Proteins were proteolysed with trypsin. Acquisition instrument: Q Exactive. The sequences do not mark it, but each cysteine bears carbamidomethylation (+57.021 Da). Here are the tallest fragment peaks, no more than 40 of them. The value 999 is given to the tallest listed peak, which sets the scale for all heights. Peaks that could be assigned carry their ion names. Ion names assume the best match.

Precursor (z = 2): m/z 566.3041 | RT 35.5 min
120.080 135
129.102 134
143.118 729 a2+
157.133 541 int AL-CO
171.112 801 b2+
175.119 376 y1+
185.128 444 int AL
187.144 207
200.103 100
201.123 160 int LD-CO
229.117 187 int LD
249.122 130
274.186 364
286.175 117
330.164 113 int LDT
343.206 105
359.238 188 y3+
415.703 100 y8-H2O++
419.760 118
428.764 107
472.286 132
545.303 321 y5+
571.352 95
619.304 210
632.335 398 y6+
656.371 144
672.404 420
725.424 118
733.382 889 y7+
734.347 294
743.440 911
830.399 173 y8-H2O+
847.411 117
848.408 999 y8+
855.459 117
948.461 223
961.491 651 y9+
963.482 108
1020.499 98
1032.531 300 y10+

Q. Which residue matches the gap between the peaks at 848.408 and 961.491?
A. The step is 113.083; leucine or isoleucine (L/I) has residue mass 113.084 and matches it.

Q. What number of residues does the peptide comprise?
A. Number of residues: 11.

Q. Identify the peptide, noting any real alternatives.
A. VALDTSGEALR
Estimated confidence: 99%
Alternatives: -

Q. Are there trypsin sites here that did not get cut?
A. It has none.

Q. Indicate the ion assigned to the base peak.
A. m/z 848.408, ion y8+, the last 8 residues (DTSGEALR), charge 1+.

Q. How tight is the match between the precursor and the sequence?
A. That is an error of +0.4 ppm, since the calculated m/z is 566.3039.